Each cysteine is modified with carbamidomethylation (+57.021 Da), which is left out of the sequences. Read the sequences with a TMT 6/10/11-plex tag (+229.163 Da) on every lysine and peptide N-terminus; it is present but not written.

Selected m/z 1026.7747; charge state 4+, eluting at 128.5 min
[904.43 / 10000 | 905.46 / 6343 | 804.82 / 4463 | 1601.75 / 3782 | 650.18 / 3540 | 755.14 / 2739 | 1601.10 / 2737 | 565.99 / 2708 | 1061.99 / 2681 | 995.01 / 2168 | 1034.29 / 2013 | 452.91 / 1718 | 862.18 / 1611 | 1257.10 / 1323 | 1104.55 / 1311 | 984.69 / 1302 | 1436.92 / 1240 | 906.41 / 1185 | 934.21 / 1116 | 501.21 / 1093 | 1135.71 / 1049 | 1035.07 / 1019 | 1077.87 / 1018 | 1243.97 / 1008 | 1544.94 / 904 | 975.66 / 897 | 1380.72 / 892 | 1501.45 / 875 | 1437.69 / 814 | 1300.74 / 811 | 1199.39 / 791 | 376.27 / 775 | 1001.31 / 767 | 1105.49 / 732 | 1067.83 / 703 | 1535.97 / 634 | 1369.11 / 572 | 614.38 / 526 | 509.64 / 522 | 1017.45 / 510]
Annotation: y1 (376.27); y6 (904.43); y6++ (452.91); y7 (1017.45); y7++ (509.64); y8 (1104.55); y28++ (1601.75); b5++ (501.21); b6++ (565.99); b7++ (614.38); b8++ (650.18); b10++ (755.14); b11++ (804.82); b12++ (862.18); b14++ (934.21); b16++ (1034.29); b17++ (1077.87); b19++ (1199.39); b20++ (1257.10); b23++ (1436.92); b26++ (1601.10); b15++ or b5-NH3 (984.69); y6 isotope (905.46); y8 isotope (1105.49)
Assignment: KGEEVEPAPIVDSGTVSDQDSCLQSLPDCGVK
Est. probability: 0.99
Modified residues: only the fixed ones
Elemental formula: C165[13C]12H290N41[15N]3O62S2
Share of listed intensity explained: 76%
Cleavages seen: 18 of 31
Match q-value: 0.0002
Source protein: A-kinase anchor protein 13 (AKAP13, Q12802)
Protein positions: 379-410
Protein's organism: Homo sapiens

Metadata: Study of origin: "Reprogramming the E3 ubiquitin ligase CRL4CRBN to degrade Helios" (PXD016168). The sample material stems from Homo sapiens. Sample details: run type: fraction series; strain: Jurkat; material: cells; health: T-cell acute lymphoblastic leukemia cell line; time: 4 hours; tmt channels: vehicle (DMSO) x3, ALV1 1 µM, ALV2 1 µM; fraction: 1. Proteolytic enzyme: trypsin. Instrument: Orbitrap Fusion Lumos (fragmentation by CID). Low-resolution MS/MS; allow 0.5 m/z on fragment masses.